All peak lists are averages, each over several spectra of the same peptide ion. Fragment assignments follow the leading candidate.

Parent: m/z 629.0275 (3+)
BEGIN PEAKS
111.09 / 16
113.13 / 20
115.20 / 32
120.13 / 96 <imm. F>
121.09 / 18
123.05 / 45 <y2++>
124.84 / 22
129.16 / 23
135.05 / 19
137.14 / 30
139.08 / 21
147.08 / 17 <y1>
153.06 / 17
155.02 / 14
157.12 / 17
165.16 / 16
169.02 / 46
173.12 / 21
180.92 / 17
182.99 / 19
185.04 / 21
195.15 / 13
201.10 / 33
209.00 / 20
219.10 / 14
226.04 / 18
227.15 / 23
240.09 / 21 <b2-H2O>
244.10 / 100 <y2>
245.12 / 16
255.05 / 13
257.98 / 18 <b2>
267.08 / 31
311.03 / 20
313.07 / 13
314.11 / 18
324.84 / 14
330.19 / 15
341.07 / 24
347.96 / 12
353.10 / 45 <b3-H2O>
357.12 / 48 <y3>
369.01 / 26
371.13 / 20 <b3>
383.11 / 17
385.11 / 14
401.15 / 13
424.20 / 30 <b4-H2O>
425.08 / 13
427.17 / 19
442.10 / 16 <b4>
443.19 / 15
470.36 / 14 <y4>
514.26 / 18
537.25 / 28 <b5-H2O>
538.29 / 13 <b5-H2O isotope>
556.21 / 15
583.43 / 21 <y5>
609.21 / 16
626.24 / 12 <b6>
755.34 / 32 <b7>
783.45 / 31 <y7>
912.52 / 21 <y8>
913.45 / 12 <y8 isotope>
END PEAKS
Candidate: EQLAIAEFAESLLIIPK - 99%
Theoretical neutral mass: 1884.0608 Da
Share of listed intensity explained: 43%

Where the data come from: The sample is from Zea mays. The fragmentation method was HCD. MS2 resolution: low (0.5 m/z tolerance).